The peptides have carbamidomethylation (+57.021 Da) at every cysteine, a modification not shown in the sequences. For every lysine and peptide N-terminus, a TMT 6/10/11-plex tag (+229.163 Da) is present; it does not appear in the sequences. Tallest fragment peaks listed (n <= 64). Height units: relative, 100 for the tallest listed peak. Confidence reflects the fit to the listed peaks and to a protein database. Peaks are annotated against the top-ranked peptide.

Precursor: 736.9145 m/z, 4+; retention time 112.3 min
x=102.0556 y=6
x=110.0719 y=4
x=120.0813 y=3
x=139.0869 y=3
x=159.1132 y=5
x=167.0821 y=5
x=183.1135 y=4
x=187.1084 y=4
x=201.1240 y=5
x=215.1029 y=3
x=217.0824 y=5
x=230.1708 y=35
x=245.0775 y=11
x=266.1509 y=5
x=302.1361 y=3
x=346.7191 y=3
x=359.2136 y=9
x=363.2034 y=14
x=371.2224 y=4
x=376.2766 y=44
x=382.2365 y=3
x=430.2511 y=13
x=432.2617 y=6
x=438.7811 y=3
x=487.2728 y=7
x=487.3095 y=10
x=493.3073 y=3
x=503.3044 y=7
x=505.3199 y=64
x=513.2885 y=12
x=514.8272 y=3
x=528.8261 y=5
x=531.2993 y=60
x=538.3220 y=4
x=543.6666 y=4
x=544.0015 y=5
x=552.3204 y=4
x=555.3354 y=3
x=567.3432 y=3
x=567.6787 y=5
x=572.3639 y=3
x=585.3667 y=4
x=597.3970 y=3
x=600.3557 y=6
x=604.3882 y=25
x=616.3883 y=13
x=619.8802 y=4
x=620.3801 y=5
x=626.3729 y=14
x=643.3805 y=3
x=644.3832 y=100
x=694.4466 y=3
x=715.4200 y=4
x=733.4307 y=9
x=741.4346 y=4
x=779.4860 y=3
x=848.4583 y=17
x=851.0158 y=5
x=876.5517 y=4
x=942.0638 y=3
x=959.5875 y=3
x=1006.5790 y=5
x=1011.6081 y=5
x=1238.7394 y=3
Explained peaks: y1+ +K (376.2766); y2+ +E (505.3199); y3+ +V (604.3882); y4+ +E (733.4307); y5+ +D (848.4583); b1+ +E (359.2136); b2+ +A (430.2511); b3+ +T (531.2993); b4+ +L (644.3832); b5+ +P (741.4346); y2-H2O+ (487.3095); y4-H2O+ (715.4200); b3-H2O+ (513.2885); b4-H2O+ (626.3729); b8-H3PO4+ (1006.5790); a3+ (503.3044); a4+ (616.3883); SV-CO internal (159.1132); LS-H2O internal (183.1135); SV internal (187.1084); LS internal (201.1240); VD internal (215.1029); DE-CO internal (217.0824); DE internal (245.0775); SVD internal (302.1361); PKAA internal (597.3970); PPKAA internal (694.4466); immonium E (102.0556); intact tag (230.1708)
Putative peptide: EATLPPVS[+79.9663]PPKAALSVDEVEK (prob. 95%)
PTMs: phosphorylation on S8
Elemental formula: C121[13C]12H222N26[15N]3O42P
Matched intensity: 77%
Backbone bonds with an ion: 10 of 20
Protein match: Eukaryotic translation initiation factor 4 gamma 1 (Eif4g1, Q6NZJ6)
Residues: 1224-1244
Neutral mass: 2943.629 Da

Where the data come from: The biological material was derived from Mus musculus. Sample details: method: TMT labelled, phosphopeptide enrichment, LC-MS/MS. Proteins were digested with trypsin. Fragmentation = HCD.